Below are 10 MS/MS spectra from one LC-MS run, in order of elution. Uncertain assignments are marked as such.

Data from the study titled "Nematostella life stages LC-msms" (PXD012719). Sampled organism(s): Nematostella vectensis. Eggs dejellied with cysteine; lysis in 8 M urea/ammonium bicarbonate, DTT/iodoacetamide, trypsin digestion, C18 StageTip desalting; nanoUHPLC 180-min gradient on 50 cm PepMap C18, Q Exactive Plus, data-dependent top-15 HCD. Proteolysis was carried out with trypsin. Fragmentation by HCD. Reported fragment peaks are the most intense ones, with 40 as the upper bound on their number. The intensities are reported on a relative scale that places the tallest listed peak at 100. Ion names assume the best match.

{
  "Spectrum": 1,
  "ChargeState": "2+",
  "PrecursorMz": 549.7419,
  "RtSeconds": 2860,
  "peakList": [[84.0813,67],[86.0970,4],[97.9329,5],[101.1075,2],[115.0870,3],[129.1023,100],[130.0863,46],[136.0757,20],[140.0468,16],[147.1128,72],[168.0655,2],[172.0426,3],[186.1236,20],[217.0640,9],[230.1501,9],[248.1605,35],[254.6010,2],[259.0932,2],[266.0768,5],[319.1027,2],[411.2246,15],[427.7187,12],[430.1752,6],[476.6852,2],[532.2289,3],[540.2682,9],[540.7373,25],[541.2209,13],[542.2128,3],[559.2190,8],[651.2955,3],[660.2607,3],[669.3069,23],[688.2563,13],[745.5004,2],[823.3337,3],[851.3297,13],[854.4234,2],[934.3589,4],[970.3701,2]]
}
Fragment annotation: 84.0813 [Imm-K-NH3], 101.1075 [Imm-K], 129.1023 [y1-H2O], 130.0863 [y1-NH3], 136.0757 [Imm-Y], 147.1128 [y1], 186.1236 [internal GK], 217.0640 [a2], 230.1501 [y2-H2O], 248.1605 [y2], 259.0932 [internal EE], 411.2246 [y3], 427.7187 [y7^2+], 430.1752 [b4], 476.6852 [b8^2+], 540.2682 [y4], 540.7373 [precursor-H2O^2+], 541.2209 [precursor-NH3^2+], 559.2190 [b5], 651.2955 [y5-H2O], 669.3069 [y5], 688.2563 [b6], 823.3337 [a7], 851.3297 [b7], 854.4234 [y7], 934.3589 [b8-H2O]
Top candidate: C(+39.99)TGKEEYTK [leaning]

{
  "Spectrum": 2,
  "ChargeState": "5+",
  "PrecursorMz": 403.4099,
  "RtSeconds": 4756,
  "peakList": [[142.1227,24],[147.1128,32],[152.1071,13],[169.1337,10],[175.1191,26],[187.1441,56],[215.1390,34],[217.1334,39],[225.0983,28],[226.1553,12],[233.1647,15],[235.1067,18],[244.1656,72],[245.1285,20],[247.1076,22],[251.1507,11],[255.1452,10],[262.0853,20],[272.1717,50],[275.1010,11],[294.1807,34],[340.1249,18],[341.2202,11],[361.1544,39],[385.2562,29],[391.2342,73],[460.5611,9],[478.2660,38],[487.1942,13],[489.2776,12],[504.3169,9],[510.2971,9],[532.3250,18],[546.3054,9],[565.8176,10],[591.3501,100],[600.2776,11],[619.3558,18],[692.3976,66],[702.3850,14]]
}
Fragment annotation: 147.1128 [y1], 294.1807 [y2], 391.2342 [y3], 504.3169 [y4], 510.2971 [y8^2+]
Top candidate: TSHDFLYQHLQHLPFK at M+2 [leaning]

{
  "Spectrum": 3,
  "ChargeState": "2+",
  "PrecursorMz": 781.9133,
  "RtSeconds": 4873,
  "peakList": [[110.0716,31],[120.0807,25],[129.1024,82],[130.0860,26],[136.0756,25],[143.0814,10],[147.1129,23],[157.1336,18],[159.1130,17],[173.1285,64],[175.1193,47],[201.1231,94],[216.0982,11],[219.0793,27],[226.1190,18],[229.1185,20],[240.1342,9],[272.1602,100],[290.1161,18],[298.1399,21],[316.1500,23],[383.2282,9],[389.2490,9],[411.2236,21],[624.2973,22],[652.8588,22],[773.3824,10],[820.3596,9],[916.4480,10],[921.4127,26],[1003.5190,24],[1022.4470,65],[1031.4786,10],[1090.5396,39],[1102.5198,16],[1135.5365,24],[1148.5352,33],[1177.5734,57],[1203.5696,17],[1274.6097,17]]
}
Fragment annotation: 173.1285 [a2], 175.1193 [y1], 201.1231 [b2], 272.1602 [b3], 389.2490 [y3], 1003.5190 [y9], 1090.5396 [y10], 1177.5734 [y11], 1274.6097 [b13]
Top candidate: SIALSSGNSLQDTLR at M+1 [confident]

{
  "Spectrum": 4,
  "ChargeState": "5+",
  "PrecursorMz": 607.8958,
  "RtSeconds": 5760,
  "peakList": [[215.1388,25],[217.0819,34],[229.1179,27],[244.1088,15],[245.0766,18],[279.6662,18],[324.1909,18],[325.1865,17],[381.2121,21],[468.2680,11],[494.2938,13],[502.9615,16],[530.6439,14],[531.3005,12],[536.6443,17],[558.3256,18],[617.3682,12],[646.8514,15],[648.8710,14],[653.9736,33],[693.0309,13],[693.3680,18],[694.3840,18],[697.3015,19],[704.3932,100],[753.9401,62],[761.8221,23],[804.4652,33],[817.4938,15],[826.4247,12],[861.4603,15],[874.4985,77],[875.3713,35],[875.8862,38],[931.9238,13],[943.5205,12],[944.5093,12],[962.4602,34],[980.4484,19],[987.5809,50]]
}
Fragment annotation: 325.1865 [internal PIN], 468.2680 [y4], 531.3005 [b5], 653.9736 [y16^3+], 693.3680 [y6-H2O], 697.3015 [y11^2+], 761.8221 [y12^2+], 826.4247 [y7], 875.3713 [y14^2+], 931.9238 [y15^2+], 962.4602 [b9], 980.4484 [y16^2+]
Top candidate: KLMSANTSEIPINIEC(+57.02)FMEDKDVHGR at M+1 [fairly confident]

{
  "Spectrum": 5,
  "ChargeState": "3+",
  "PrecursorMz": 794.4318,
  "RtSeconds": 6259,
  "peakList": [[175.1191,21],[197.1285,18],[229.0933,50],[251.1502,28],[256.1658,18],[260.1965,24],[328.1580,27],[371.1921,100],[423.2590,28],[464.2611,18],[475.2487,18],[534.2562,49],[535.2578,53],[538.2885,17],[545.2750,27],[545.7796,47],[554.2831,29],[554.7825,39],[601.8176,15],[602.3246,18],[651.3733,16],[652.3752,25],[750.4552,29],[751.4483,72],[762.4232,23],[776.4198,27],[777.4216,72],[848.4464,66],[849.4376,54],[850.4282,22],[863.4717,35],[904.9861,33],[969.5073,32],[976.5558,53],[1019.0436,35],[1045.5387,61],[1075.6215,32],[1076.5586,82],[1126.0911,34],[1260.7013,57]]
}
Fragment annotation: 175.1191 [y1], 251.1502 [b2], 464.2611 [y4], 475.2487 [b8^2+], 545.2750 [b10-H2O^2+], 545.7796 [b10-H2O^2+ isotope], 554.2831 [b10^2+], 554.7825 [b10^2+ isotope], 601.8176 [b11-H2O^2+], 602.3246 [b11-H2O^2+ isotope], 1045.5387 [y10]
Top candidate: HLIGYLHDASILPVVGNDAFAR at M+3 [fairly confident]

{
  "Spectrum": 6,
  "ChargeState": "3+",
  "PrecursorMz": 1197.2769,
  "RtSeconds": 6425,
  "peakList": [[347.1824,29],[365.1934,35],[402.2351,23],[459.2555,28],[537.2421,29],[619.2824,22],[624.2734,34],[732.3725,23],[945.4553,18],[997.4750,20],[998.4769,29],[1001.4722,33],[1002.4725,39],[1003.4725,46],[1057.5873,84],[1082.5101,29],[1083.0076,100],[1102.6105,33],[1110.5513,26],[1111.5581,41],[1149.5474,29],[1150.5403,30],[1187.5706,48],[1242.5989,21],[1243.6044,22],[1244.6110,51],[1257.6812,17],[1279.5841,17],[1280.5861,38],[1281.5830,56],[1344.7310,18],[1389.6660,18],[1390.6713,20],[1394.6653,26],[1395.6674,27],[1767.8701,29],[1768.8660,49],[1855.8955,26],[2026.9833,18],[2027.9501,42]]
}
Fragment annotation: 365.1934 [y7-NH3^2+], 1057.5873 [y10], 1102.6105 [b9], 1187.5706 [y22-NH3^2+], 1244.6110 [y23^2+], 1344.7310 [y13]
Top candidate: VIKEVEQYIPEHC(+57.02)VFASN(+0.98)TSSLPITQIAEASK [tentative]

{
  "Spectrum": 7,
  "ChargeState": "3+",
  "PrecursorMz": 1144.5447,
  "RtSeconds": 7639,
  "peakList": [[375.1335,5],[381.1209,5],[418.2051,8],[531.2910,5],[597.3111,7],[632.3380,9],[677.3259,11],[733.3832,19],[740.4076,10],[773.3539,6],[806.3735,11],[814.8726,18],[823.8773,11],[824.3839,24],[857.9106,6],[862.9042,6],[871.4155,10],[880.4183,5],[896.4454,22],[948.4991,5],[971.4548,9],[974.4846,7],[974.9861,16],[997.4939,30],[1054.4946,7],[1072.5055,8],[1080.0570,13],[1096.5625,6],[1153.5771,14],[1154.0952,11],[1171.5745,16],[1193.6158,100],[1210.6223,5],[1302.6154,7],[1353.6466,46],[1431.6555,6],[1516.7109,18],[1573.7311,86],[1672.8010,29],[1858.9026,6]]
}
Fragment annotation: 375.1335 [internal MEN], 381.1209 [internal GYC(+57.02)], 418.2051 [y3], 531.2910 [y4], 597.3111 [y10^2+], 632.3380 [y5], 677.3259 [y11^2+], 733.3832 [y6], 773.3539 [b13^2+], 806.3735 [b7-H2O], 814.8726 [b14-H2O^2+], 823.8773 [b14^2+], 824.3839 [b7], 871.4155 [b15-H2O^2+], 880.4183 [b15^2+], 896.4454 [y7], 971.4548 [b8], 997.4939 [y8], 1054.4946 [b9-H2O], 1072.5055 [b9], 1096.5625 [y9], 1171.5745 [b10], 1193.6158 [y10], 1302.6154 [b11], 1353.6466 [y11], 1431.6555 [b12], 1516.7109 [y12], 1573.7311 [y13], 1672.8010 [y14], 1858.9026 [b16]
Top candidate: TK(+27.99)HENSVFTVMENTLVGYC(+57.02)PVTYTTLNER [fairly confident]; or (+27.99)-TKHENSVFTVMENTLVGYC(+57.02)PVTYTTLNER [doubtful]
The fragments leave the site open.

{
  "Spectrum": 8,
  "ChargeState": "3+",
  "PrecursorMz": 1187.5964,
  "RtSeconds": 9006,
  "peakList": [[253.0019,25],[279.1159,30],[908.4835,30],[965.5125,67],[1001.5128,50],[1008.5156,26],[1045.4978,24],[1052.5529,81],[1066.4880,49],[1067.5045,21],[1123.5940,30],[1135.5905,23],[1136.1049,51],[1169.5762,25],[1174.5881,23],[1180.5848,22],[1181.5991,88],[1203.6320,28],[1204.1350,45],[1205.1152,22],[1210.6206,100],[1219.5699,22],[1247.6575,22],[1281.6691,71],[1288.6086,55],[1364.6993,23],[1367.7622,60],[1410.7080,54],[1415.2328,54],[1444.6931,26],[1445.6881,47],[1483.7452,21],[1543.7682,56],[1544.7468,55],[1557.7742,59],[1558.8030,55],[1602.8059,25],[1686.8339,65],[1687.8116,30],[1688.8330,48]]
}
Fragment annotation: 279.1159 [b2], 965.5125 [y9], 1045.4978 [b9], 1052.5529 [y10], 1123.5940 [y11], 1135.5905 [y22^2+], 1174.5881 [b21^2+], 1180.5848 [precursor-H2O^3+], 1210.6206 [y12], 1281.6691 [y13], 1288.6086 [b11], 1410.7080 [y14], 1444.6931 [b13], 1445.6881 [b13 isotope], 1543.7682 [b14], 1557.7742 [y15], 1686.8339 [y16]
Top candidate: MFVQSHTTIQDGVVSLKEFEASASGMIASFIAR at M+3 [tentative]; or MFVQSHTTIQ(+0.98)DGVVSLKEFEASASGMIASFIAR at M+2 [doubtful]
The extra dalton could be deamidation or an isotope peak.

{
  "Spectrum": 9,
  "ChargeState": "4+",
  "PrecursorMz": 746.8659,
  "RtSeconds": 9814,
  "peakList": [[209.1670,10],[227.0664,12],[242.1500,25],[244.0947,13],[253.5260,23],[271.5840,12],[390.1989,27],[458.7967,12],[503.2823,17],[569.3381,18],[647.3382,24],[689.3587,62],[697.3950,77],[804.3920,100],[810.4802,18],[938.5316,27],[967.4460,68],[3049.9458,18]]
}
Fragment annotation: 242.1500 [internal LQ], 390.1989 [y3], 503.2823 [y4], 569.3381 [b5], 689.3587 [y5], 697.3950 [b6], 804.3920 [y6], 810.4802 [b7], 938.5316 [b8], 967.4460 [y7]
Top candidate: LRDALQLQQFIQDAEDMYDWLNEK at M+2 [fairly confident]

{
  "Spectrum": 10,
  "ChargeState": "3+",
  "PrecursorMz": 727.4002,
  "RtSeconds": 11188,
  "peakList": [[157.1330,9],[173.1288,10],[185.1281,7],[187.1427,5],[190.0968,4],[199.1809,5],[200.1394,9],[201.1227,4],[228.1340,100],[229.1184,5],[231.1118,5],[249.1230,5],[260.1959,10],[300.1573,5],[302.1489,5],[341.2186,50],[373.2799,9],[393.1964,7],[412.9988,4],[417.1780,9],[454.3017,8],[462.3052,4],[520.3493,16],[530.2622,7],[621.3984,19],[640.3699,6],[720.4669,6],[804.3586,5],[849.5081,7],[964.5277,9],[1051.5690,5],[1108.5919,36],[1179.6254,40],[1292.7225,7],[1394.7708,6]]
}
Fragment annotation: 157.1330 [internal IA-CO], 173.1288 [internal VT-CO], 185.1281 [internal IA], 187.1427 [y3^2+], 200.1394 [a2], 201.1227 [internal VT], 228.1340 [b2], 229.1184 [internal LD], 231.1118 [internal FT-H2O], 249.1230 [internal FT], 260.1959 [y2], 300.1573 [internal LDA], 341.2186 [b3], 373.2799 [y3], 454.3017 [b4], 520.3493 [y4], 621.3984 [y5], 640.3699 [b6], 720.4669 [y6], 849.5081 [y7], 964.5277 [y8], 1051.5690 [y9], 1108.5919 [y10], 1179.6254 [y11], 1292.7225 [y12]
Top candidate: (+43.01)-AILLDAFTIAGSDEVTFILK [fairly confident]